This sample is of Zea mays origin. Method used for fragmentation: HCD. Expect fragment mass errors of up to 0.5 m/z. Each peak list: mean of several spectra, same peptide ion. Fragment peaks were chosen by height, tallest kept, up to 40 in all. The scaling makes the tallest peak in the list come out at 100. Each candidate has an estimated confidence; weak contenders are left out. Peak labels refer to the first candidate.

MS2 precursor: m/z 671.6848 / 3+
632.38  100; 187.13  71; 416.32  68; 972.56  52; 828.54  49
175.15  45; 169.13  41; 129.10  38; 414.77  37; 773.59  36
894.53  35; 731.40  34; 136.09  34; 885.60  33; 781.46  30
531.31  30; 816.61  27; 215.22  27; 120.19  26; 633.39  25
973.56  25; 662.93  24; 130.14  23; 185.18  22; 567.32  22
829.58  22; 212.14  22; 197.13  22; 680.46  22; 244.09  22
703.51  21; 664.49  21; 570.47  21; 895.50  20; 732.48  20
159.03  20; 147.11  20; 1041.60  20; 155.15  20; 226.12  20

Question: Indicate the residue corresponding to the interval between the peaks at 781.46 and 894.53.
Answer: The distance between the peaks is 113.07, which fits the residue mass of leucine or isoleucine (L/I), 113.08.

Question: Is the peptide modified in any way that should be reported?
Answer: No reportable modification.

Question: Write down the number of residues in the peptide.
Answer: Peptide length = 19 residues.

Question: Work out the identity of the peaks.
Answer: y1 at 175.15 | y4 at 416.32 | y5 at 531.31 | y6 at 632.38 | y7 at 731.40 | y8 at 828.54 | y8^2 at 414.77 | y9 at 885.60 | y10 at 972.56 | b2 at 215.22 | b7 at 781.46 | b8 at 894.53 | b9 at 1041.60 | b2-18 at 197.13 | a2 at 187.13 | imm F at 120.19 | y6+i at 633.39 | y7+i at 732.48 | y8+i at 829.58 | b8+i at 895.50 | y10+i at 973.56

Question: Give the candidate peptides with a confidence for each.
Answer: TLDLSHNLFSGPVTDGIAR (confident, 99%)

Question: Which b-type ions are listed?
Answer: b2, b7, b8 and b9.

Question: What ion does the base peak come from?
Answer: Peak m/z 632.38 -> y6: the last 6 residues (TDGIAR), charge 1+.

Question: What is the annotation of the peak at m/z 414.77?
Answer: m/z 414.77 is identified as y8^2, representing the last 8 residues (PVTDGIAR), charge 2+.